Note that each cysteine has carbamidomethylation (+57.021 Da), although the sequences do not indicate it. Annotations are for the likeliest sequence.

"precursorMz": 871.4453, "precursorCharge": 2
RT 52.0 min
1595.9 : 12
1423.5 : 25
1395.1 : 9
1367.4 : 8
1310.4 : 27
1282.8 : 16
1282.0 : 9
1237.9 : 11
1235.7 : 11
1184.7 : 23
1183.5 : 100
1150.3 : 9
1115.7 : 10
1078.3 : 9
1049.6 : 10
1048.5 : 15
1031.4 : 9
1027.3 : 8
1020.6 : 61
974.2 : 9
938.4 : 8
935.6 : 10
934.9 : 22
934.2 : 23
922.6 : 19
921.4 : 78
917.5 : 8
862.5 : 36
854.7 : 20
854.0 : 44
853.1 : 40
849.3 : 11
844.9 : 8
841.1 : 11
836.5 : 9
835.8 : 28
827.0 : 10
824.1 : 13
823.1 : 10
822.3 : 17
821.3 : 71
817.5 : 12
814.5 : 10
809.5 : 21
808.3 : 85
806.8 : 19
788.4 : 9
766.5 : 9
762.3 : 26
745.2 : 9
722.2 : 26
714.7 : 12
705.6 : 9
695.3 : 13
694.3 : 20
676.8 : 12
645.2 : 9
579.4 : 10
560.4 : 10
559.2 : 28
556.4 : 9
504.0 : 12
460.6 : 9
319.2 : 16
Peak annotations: 1183.5 [y10]; 808.3 [y7]; 921.4 [y8]; 821.3 [b7]; 1020.6 [y9]; 862.5 [prec-H2O++]; 559.2 [b5]; 722.2 [b6]; 762.3 [y13++]; 1423.5 [b12]; 1184.7 [y10 M+1]; 809.5 [y7 M+1]; 694.3 [y6 or a6]; 822.3 [b7 M+1]; 319.2 [y3 or a3]; 1048.5 [b9]; 1595.9 [b14]; 560.4 [b5 M+1]; 579.4 [y5]; 1049.6 [b9 M+1]; 1031.4 [b9-NH3]; 917.5 [b8-NH3]
Interpretation: FAQIVYVINDM[+15.9949]LGDK (high)
Monoisotopic mass: 1740.8757 Da | Precursor error: +0.2 ppm | Intensity explained: 55% | Cleavages seen: 9 of 14 | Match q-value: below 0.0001 | Stretches of unproven order: F1-A2, Q3-V5, M11-L12, G13-D14

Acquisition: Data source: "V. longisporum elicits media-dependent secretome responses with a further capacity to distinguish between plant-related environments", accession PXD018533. Species: Verticillium longisporum. Digestion protease: trypsin. Instrument = LTQ Orbitrap Velos; fragmentation = CID. Low-resolution MS/MS; allow 0.5 m/z on fragment masses.